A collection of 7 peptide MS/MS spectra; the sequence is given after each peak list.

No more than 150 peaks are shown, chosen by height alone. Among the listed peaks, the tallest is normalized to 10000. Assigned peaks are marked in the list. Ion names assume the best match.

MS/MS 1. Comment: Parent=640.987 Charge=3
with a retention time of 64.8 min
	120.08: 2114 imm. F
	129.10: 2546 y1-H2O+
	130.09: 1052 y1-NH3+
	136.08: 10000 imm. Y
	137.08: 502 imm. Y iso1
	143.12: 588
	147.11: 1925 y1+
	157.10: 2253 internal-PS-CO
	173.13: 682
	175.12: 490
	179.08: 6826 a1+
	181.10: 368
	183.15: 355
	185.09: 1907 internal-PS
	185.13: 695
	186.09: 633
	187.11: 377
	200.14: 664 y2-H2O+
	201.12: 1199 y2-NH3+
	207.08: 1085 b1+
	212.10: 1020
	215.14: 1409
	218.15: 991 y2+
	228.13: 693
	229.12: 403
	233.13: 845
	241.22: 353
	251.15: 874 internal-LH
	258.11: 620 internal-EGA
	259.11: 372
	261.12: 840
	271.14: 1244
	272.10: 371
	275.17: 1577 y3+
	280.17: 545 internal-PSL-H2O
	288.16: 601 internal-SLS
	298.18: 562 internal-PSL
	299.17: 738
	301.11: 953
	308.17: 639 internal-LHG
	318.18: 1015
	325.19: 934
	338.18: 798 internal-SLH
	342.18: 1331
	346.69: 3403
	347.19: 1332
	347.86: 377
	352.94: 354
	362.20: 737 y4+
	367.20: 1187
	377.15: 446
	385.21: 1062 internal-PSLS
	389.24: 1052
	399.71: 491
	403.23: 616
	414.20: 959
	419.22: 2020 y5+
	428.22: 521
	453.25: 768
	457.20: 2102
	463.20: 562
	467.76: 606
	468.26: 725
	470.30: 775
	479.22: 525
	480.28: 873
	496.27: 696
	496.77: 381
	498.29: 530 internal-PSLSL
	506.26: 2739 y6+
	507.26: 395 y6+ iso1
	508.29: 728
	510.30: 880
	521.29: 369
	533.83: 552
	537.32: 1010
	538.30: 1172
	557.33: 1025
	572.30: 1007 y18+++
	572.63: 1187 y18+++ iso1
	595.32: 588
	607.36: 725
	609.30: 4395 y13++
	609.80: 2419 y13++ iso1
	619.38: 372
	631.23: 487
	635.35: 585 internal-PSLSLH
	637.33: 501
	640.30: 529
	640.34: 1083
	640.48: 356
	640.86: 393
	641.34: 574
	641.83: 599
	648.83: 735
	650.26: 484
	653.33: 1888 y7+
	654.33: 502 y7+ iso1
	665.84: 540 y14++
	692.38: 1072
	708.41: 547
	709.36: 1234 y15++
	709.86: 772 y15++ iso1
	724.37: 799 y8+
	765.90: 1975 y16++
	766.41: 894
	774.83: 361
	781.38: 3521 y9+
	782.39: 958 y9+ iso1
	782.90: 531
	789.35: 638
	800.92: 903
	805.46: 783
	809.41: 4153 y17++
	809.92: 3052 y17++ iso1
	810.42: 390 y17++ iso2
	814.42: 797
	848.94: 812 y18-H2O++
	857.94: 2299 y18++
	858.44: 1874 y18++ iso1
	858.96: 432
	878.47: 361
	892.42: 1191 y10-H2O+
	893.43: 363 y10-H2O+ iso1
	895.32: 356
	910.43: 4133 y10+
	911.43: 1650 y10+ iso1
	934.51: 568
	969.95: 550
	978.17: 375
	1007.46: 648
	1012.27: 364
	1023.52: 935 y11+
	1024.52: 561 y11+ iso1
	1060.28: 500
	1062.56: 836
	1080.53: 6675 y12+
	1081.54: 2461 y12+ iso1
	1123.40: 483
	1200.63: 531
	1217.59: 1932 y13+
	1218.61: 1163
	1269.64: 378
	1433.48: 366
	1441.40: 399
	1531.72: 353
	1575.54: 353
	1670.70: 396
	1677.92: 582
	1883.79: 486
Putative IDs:
- (+43.01)-YPSLSLHGIEGAFSGSGAK - 99%
Protein's organism: Homo sapiens | Observed mass: 1919.939 Da | Stretches of unproven order: none

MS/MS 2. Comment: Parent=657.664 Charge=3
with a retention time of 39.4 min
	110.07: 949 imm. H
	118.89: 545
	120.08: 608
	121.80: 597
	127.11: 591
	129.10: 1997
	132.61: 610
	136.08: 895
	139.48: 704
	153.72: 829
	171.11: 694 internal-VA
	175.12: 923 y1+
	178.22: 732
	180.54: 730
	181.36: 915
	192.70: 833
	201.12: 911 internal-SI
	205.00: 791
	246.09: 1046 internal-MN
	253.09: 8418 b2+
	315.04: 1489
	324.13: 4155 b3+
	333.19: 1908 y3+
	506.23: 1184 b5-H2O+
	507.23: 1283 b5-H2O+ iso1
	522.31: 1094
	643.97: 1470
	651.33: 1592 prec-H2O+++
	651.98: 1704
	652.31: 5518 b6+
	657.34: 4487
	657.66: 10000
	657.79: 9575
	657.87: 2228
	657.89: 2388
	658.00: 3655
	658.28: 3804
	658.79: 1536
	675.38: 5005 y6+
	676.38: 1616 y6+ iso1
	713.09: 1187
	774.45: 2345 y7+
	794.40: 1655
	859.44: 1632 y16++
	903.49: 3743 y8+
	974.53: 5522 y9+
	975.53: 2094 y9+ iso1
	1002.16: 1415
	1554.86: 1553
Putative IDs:
- DHASIQMNVAEVDKVTGR selected as M+1 - 90%
Protein's organism: Homo sapiens | Observed mass: 1969.970 Da (M+1 peak) | Stretches of unproven order: D1-H2, S4-Q6, M7-V9, D13-V15, T16-G17

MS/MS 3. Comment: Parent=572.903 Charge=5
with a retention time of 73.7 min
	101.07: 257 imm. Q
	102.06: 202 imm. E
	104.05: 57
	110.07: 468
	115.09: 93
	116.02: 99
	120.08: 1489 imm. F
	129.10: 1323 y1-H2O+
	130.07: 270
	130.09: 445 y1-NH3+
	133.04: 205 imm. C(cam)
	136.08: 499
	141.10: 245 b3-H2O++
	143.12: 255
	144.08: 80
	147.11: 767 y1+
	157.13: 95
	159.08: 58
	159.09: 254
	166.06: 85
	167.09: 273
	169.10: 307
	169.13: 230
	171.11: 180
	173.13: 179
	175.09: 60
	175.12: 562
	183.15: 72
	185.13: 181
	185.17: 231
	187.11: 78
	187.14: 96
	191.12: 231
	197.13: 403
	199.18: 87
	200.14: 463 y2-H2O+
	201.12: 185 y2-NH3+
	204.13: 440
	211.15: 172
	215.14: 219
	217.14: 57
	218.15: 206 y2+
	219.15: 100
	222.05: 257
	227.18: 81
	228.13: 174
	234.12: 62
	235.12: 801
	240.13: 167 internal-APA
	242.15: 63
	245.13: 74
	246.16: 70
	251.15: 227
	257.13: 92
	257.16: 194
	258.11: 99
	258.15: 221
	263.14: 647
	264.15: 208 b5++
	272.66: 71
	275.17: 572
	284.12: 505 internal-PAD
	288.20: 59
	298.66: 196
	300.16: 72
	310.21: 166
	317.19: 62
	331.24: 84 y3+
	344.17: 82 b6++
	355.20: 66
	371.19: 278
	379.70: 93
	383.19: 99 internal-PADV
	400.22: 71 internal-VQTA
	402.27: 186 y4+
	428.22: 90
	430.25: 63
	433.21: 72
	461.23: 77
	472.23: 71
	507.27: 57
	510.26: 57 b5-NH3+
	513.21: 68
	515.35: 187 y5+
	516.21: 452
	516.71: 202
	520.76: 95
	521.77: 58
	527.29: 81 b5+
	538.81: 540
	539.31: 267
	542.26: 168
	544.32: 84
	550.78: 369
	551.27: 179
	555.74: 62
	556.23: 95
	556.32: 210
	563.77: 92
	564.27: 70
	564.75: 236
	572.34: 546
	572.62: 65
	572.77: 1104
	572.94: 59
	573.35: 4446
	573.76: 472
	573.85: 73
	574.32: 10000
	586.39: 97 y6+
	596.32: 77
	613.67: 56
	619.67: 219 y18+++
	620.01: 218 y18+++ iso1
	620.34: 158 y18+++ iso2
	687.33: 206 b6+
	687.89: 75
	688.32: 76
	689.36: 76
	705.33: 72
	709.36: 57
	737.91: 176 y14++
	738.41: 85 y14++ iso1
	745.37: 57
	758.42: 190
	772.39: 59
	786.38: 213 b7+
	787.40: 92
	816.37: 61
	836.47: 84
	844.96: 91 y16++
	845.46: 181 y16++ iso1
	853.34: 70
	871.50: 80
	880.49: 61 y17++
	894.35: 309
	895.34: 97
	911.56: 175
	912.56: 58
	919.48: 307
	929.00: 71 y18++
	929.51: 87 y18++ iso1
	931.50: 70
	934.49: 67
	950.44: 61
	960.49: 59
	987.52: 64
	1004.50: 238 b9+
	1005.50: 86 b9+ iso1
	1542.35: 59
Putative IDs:
- KLGNNC(+57.02)VFAPADVTSEKDVQTALALAK - 90%
Protein's organism: Homo sapiens | Observed mass: 2859.479 Da | Stretches of unproven order: K1-N5, F8-A9, D12-V13, T14-T21

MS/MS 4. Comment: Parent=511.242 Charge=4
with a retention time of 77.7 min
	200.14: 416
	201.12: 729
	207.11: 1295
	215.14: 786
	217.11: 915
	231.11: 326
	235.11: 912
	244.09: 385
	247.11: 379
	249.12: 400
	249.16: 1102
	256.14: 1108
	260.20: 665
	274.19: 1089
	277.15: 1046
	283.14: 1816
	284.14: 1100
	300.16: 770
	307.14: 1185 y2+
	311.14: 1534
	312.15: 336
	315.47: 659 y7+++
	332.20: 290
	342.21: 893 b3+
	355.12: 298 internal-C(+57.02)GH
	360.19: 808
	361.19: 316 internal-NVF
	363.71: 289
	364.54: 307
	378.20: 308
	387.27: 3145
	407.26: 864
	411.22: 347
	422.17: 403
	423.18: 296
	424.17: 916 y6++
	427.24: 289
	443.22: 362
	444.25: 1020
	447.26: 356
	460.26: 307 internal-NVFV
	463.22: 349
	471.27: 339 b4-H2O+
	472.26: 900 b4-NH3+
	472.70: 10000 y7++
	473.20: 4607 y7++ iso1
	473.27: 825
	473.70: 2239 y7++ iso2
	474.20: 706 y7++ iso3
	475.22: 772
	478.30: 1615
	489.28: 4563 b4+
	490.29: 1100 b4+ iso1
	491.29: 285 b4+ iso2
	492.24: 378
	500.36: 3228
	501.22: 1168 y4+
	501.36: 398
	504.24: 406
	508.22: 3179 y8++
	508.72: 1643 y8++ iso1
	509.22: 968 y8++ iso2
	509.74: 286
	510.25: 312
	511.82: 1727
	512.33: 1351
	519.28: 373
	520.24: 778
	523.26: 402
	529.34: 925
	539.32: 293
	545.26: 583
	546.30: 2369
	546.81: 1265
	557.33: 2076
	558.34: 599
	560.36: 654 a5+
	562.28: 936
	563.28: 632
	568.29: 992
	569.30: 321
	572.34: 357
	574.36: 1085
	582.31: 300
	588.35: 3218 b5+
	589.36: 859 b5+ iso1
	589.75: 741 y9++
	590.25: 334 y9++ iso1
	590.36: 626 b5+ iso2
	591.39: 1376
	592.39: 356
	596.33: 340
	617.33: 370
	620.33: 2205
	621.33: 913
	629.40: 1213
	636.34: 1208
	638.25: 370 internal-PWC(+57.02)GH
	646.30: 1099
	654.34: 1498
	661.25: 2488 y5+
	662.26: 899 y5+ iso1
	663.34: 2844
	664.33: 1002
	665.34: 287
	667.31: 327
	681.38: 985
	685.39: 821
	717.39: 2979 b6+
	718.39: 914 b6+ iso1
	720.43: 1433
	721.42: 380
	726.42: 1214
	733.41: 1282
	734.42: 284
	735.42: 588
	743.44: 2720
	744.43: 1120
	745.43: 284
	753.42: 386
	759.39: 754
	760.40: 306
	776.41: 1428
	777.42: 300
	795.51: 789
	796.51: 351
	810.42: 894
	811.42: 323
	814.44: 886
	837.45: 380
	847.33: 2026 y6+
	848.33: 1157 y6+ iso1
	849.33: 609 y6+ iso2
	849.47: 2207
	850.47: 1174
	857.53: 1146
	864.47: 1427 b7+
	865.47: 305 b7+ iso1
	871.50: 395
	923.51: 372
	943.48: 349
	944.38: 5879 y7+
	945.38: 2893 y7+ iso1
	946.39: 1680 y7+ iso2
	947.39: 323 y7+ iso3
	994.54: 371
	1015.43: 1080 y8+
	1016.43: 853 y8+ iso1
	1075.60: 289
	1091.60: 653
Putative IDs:
- KNVFVEFYAPWC(+57.02)GHC(+57.02)K - 99%
Protein's organism: Homo sapiens | Observed mass: 2040.939 Da | Stretches of unproven order: K1-V3, G13-H14, C15-K16

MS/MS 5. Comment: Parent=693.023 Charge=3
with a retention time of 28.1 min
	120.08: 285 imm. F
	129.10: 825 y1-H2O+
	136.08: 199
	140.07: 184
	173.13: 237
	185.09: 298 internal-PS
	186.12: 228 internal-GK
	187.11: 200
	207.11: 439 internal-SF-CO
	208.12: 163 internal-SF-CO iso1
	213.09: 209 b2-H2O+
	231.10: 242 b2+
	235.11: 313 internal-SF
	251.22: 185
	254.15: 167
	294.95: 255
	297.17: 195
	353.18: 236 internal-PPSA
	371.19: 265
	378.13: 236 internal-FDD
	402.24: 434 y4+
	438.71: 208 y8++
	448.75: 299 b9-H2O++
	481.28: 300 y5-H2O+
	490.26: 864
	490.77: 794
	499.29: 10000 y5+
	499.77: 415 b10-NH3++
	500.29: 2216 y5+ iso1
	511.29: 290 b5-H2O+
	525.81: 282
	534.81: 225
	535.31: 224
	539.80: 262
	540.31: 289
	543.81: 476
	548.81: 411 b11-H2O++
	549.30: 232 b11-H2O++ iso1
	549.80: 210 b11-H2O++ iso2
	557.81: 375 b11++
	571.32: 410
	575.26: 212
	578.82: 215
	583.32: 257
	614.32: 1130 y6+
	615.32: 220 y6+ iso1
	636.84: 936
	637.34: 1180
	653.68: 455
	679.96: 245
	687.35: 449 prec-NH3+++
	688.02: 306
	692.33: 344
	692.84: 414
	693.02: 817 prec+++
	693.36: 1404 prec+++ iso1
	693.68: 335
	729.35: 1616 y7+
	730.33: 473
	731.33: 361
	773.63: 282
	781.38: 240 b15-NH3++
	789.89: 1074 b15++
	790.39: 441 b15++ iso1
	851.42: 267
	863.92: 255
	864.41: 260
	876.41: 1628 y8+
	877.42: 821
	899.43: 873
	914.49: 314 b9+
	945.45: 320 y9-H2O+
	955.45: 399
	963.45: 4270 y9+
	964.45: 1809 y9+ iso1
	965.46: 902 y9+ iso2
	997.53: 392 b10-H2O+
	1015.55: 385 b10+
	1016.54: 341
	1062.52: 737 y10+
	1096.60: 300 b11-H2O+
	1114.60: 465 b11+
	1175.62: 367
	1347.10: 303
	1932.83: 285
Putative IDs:
- ETGKLKGEATVSFDDPPSAK - 90%
Protein's organism: Homo sapiens | Observed mass: 2076.047 Da | Stretches of unproven order: E1-T2, G3-A9, P17-K20

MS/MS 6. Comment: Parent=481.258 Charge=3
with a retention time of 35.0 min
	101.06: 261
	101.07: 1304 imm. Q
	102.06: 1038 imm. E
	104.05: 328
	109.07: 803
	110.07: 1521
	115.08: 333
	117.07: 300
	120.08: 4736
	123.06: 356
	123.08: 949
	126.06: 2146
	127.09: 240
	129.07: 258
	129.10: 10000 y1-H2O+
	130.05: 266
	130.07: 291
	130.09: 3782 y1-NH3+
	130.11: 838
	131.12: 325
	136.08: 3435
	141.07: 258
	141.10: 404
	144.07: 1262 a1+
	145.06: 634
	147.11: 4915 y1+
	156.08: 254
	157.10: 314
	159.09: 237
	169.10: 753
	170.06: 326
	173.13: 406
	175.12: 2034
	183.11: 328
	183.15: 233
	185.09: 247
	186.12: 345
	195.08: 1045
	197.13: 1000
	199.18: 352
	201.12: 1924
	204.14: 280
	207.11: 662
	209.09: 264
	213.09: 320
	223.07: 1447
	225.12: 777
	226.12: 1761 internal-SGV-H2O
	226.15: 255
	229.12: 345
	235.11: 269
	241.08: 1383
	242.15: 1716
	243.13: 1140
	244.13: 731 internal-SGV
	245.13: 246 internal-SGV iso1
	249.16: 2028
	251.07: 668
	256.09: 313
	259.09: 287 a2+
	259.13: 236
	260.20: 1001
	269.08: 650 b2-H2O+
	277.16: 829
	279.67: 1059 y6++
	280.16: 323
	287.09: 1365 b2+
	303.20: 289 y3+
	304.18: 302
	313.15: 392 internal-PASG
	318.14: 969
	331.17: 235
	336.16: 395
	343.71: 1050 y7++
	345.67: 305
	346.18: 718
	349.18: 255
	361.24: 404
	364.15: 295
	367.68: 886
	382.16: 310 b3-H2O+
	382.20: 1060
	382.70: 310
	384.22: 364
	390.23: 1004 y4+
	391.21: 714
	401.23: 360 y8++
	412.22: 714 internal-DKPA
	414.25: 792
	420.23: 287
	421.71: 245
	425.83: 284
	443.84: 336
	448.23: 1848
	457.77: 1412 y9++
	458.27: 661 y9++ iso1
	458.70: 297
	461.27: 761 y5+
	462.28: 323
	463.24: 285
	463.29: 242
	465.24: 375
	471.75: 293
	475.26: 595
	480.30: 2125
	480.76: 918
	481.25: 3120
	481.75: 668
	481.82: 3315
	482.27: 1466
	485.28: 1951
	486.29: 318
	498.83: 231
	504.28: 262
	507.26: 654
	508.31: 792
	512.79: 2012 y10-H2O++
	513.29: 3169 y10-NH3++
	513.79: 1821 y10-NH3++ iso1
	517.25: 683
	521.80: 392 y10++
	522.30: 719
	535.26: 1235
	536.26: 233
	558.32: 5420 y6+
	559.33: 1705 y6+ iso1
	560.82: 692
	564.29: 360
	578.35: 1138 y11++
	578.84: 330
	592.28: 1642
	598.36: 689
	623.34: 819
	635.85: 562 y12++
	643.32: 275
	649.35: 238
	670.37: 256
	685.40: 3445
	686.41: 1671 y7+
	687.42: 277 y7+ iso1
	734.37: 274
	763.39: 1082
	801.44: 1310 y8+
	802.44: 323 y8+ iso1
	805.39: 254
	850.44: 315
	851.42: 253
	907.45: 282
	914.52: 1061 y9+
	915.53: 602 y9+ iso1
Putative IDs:
- (+42.01)-EDLQLDKPASGVK - 99%
Protein's organism: Homo sapiens | Observed mass: 1440.752 Da | Stretches of unproven order: G11-V12

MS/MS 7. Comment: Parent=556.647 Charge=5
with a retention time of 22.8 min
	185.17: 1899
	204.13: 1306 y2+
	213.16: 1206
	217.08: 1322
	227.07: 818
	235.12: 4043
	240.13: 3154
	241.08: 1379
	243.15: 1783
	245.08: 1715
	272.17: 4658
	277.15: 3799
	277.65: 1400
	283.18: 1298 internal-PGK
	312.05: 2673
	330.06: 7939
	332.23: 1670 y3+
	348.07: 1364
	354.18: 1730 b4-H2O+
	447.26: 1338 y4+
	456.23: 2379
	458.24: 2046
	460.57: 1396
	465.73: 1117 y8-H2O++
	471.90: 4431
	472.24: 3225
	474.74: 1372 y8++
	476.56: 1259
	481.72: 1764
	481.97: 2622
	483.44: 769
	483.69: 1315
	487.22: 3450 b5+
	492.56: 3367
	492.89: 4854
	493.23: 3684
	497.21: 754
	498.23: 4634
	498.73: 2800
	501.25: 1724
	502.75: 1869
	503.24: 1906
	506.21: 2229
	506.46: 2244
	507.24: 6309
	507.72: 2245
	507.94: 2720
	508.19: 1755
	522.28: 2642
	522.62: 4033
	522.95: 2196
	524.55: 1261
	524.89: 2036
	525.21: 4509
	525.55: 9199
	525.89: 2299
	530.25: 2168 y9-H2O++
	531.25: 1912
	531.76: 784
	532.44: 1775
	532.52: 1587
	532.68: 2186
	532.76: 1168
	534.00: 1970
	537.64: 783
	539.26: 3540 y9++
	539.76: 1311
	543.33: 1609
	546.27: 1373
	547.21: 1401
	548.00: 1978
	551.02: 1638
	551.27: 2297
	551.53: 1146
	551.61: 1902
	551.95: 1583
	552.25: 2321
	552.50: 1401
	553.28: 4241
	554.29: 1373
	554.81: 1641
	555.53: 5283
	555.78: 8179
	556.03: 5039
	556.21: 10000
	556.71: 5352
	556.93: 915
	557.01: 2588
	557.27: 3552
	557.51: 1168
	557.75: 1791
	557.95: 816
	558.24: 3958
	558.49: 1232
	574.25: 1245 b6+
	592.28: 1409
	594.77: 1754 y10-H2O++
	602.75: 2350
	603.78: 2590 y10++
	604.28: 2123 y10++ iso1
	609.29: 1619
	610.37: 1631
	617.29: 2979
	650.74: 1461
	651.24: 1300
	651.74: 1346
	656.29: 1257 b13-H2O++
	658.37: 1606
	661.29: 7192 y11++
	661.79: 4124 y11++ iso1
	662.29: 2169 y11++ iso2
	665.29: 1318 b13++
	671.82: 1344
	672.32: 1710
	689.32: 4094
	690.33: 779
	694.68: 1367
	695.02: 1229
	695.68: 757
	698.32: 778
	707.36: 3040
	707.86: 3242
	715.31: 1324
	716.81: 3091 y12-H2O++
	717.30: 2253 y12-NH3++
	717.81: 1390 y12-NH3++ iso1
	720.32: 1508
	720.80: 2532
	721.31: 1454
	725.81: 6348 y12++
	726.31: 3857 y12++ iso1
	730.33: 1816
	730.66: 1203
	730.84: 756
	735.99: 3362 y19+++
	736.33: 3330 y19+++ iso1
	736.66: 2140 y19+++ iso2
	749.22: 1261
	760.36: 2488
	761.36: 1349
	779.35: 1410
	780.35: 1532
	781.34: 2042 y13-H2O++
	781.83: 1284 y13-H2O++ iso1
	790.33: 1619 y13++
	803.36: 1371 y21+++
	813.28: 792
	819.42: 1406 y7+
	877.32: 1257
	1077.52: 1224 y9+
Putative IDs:
- NGSLDSPGKQDTEEDEEEDEKDKGK - 99%
Protein's organism: Homo sapiens | Observed mass: 2778.199 Da | Stretches of unproven order: N1-L4, P7-T12, D19-K21, G24-K25

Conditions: The sample material stems from Homo sapiens. The protease here was trypsin. Acquired with HCD fragmentation.